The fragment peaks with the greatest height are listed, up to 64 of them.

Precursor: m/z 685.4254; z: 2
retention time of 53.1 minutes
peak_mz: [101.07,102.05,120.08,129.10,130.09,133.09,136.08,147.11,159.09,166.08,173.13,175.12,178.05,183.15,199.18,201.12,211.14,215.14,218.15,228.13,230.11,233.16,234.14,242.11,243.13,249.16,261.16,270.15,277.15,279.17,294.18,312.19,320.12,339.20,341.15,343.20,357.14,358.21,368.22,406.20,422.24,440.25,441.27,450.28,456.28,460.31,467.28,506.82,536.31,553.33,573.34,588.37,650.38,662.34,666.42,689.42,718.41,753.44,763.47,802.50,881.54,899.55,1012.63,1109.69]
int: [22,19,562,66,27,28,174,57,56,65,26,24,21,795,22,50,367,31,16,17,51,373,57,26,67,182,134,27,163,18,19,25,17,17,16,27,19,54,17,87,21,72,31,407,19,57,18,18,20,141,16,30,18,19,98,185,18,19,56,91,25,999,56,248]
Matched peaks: imm Q = 101.07 | imm F = 120.08 | y1-H2O = 129.10 | y1-NH3 = 130.09 | y1 = 147.11 | LS-CO internal = 173.13 | LP-CO internal = 183.15 | LS internal = 201.12 | LP internal = 211.14 | LT internal = 215.14 | TQ internal = 230.11 | a2 = 233.16 | y2 = 234.14 | b2 = 261.16 | PLT-H2O internal = 294.18 | PLT internal = 312.19 | LTQ internal = 343.20 | b3 = 358.21 | PLTQ internal = 440.25 | y8-H2O++ = 441.27 | y8++ = 450.28 | LTQL internal = 456.28 | y4 = 460.31 | y9++ = 506.82 | PLTQL internal = 553.33 | y5 = 588.37 | PLPLTQ internal = 650.38 | PLTQLL internal = 666.42 | y6 = 689.42 | y7 = 802.50 | y8-H2O = 881.54 | y8 = 899.55 | y9 = 1012.63 | y10 = 1109.69
Proposed peptide: FLPLPLTQLLSK
Match probability: 99%
Also possible: none close
PTMs: none; Calculated monoisotopic mass: 1368.8381 Da; Error: -1.3 ppm; Explained intensity: 80%; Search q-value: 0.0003; From protein: All-trans-retinol 13,14-reductase (Retsat, Q64FW2); Position in protein: 212-223; Neutral mass: 1368.836 Da; Order not fixed by the main ion series: F1-L2

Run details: Sample source (organism): Mus musculus. Recorded for this sample: material: intestinal crypt protein extract; treatment: control RNA probe pull-down; extract: biotin RNA probe pull-down eluate. Peptides were generated by digestion with trypsin. The instrument in this experiment was Q Exactive; ions were fragmented by HCD.